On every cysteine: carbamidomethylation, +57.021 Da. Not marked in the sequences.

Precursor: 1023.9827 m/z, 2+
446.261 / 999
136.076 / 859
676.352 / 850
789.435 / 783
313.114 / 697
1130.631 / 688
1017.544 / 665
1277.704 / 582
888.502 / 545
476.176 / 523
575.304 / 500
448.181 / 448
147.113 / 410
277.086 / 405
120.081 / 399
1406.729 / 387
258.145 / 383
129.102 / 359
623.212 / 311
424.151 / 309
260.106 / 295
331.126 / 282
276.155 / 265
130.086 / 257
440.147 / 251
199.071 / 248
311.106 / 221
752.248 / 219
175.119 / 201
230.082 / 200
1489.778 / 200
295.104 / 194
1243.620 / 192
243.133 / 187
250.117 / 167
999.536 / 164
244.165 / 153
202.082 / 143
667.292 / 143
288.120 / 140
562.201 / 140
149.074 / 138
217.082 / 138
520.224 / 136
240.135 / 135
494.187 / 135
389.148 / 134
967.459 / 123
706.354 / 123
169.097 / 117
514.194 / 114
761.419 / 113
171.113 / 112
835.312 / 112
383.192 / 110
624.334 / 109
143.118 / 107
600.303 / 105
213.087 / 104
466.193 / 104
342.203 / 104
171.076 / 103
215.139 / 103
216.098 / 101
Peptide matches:
1) ESNYM[Oxidation]EFLEVLTEGLEK (near certain)
Modifications: oxidation on M5
Elemental formula: C90H139N19O33S
Theoretical neutral mass: 2045.9503 Da
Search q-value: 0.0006
Precursor neutral mass: 2045.951 Da
What each peak is: 147.113 -> y1 +K, 276.155 -> y2 +E, 446.261 -> y4 +GL, 575.304 -> y5 +E, 676.352 -> y6 +T, 789.435 -> y7 +L, 888.502 -> y8 +V, 1017.544 -> y9 +E, 1130.631 -> y10 +L, 1277.704 -> y11 +F, 1406.729 -> y12 +E, 217.082 -> b2 +ES, 331.126 -> b3 +N, 494.187 -> b4 +Y, 129.102 -> y1-H2O, 130.086 -> y1-NH3, 258.145 -> y2-H2O, 999.536 -> y9-H2O, 1489.778 -> y13-CH4SO, 199.071 -> b2-H2O, 313.114 -> b3-H2O, 476.176 -> b4-H2O, 623.212 -> b5-H2O, 466.193 -> a4, 143.118 -> internal-GL-CO, 171.113 -> internal-GL, 202.082 -> internal-SN, 215.139 -> internal-LT, 243.133 -> internal-LE, 277.086 -> internal-M[Oxidation]E, 288.120 -> internal-TEG, 311.106 -> internal-YM[Oxidation], 342.203 -> internal-LEV, 424.151 -> internal-M[Oxidation]EF, 440.147 -> internal-YM[Oxidation]E, 120.081 -> imm(F), 136.076 -> imm(Y)

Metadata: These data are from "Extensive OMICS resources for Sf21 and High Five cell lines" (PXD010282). Species listed for the study: Spodoptera frugiperda and Trichoplusia ni. Recorded for this sample: strain: Sf21; material: cells; extract: tryptic peptides, high pH reversed-phase prefractionated; method: MaxQuant Andromeda peak list, HCD FTMS. Cleaved with trypsin. Processing: isotope clusters collapsed and converted to charge 1; other peaks left as measured.